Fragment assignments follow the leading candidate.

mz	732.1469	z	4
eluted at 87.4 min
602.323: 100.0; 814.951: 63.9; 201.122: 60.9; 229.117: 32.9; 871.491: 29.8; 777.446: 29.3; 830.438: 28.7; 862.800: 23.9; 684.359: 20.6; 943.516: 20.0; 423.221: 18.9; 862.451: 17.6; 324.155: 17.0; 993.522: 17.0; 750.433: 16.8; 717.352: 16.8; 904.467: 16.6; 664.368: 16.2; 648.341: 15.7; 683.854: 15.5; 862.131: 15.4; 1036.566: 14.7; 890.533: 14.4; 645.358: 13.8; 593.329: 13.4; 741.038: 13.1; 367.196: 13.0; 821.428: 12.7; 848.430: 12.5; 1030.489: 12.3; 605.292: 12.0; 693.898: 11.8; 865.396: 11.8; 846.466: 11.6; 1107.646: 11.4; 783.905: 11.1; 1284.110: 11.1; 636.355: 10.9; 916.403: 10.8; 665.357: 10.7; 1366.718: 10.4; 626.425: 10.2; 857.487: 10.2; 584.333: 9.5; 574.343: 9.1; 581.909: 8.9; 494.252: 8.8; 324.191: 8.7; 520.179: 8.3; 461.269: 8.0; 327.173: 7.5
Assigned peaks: 201.122 a2 | 229.117 b2 | 324.155 internal-PPE | 324.191 b3-H2O | 423.221 internal-PPEV | 593.329 internal-PPEVAV | 602.323 y6 | 648.341 y13++ | 665.357 b6 | 683.854 y14++ | 684.359 y14++ iso1 | 717.352 y7 | 830.438 y8 | 862.131 y26+++ | 904.467 y18++ | 943.516 y9 | 1366.718 y14
Sequence: DLLPPEVAVALLEAQAGTGHIIDPATSAR 90%
Molecular formula: C129H213N35O42 | Precursor error: -0.8 ppm | Explained intensity: 46% | Backbone bonds with an ion: 10 of 28 | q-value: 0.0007 | Source protein: Plectin (PLEC, A0A8I3N0L9) | Neutral mass: 2924.558 Da | Residues the ladder does not order: D1-L2, P4-E6, V7-L11, L12-Q15, G17-H20, P24-R29

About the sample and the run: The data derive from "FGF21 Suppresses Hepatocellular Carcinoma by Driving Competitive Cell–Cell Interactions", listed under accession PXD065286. organism=Canis lupus familiaris. Conditions of this sample: strain: MDCK; material: cells; genotype: FLAG-tagged ASK1 stable expression with tetracycline-inducible Scrib shRNA; extract: biotin switch, anti-FLAG immunoprecipitation of ASK1, trypsin digest. Digest: trypsin. Spectra were acquired on Q Exactive.